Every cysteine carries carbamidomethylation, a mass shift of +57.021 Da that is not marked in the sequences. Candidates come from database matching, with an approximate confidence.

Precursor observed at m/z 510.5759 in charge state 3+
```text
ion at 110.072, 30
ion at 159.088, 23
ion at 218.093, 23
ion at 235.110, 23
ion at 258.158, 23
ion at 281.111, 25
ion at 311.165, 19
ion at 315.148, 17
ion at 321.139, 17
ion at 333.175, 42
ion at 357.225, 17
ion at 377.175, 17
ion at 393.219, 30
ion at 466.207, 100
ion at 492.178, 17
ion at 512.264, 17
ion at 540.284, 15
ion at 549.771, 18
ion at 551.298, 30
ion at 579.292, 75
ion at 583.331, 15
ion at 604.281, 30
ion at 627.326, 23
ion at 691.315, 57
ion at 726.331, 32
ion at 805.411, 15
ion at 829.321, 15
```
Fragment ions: 466.207 is b4, 579.292 is b5, 691.315 is y5, 726.331 is b6, 110.072 is imm. H, 551.298 is a5, 604.281 is y4, 235.110 is internal SF, 540.284 is y4-CH4SO
Top candidate: HVNDLM[+15.9949]LSFYM[+15.9949]K - high
Modified residues: oxidation on M6 and oxidation on M11
Calculated mass: 1528.7054 Da
Error: +0.3 ppm
Observed mass: 1528.706 Da

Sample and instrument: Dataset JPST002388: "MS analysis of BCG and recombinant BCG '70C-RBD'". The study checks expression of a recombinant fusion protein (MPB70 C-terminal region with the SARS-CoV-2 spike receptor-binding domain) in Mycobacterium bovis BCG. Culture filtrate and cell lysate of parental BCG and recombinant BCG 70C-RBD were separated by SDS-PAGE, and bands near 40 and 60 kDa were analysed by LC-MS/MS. Sample details: organism: Mycobacterium bovis BCG; medium: Sauton medium; extract: SDS-PAGE gel band, in-gel trypsin digest. Protein digestion was performed with trypsin. The mass spectrometer used for acquisition was TripleTOF 5600.